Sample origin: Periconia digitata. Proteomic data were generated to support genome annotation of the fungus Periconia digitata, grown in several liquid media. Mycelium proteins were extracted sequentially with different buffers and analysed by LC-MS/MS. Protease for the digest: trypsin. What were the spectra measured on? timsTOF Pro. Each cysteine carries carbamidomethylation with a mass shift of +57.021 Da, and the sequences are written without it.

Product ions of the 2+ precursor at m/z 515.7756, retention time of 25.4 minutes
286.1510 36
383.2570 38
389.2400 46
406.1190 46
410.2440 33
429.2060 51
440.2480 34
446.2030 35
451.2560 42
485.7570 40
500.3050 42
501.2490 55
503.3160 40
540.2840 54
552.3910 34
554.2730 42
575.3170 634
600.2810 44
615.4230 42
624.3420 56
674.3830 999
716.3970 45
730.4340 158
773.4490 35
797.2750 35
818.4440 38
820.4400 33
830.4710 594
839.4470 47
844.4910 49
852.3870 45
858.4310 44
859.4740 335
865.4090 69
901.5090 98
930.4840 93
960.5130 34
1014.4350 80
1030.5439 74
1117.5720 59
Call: EAGVVWIEK - confident, 99%
Modified residues: none
Calculated mass: 1029.5495 Da
Precursor error: -12.5 ppm
Explained intensity: 58%
Bond coverage: 6 of 8
From protein: Uncharacterized protein (PDIGIT_LOCUS8967, A0A9W4UID6)
Residues: 367-375
Protein's organism: Periconia digitata
Residues whose order the peaks leave open: I7-K9
Annotated peaks:
- VW internal, 286.15
- y3, 389.24
- y8 2+, 451.26
- y4, 575.32
- y5, 674.38
- y6, 773.45
- y7, 830.47
- y8, 901.51
- parent, 1030.54